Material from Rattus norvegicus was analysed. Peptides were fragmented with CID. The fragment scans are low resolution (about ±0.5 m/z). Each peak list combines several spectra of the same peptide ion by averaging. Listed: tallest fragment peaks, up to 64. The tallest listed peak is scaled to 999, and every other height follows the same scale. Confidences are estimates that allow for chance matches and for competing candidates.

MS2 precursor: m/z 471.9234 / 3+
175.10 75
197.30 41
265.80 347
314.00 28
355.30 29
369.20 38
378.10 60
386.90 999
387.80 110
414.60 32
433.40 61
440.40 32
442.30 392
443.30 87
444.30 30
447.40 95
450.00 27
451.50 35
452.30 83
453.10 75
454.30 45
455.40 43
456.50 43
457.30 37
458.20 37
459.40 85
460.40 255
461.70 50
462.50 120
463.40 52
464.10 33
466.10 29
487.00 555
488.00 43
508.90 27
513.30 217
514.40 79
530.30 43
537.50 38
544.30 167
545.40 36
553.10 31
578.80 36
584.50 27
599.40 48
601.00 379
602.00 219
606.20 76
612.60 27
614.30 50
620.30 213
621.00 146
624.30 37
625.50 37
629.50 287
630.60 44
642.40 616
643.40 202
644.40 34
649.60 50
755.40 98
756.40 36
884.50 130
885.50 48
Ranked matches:
  GRLDAELEAQRR | confident, 99%
Molecular formula: C57H100N22O20
Calculated monoisotopic mass: 1412.7484 Da
Intensity explained: 63%
Bonds covered: 9 of 11
Interpreted peaks: y(1) (175.10), y(4)^2 (265.80), y(6)^2 (386.90), b(4) (442.30), b(4) 13C (443.30), y(3) (459.40), y(8)^2 (487.00), b(5) (513.30), b(5) 13C (514.40), y(4) (530.30), y(9)^2 (544.30), y(10)^2 (601.00), b(11)^2 (620.30), b(6) (642.40), b(6) 13C (643.40), b(7) (755.40), b(7) 13C (756.40), b(8) (884.50), b(8) 13C (885.50)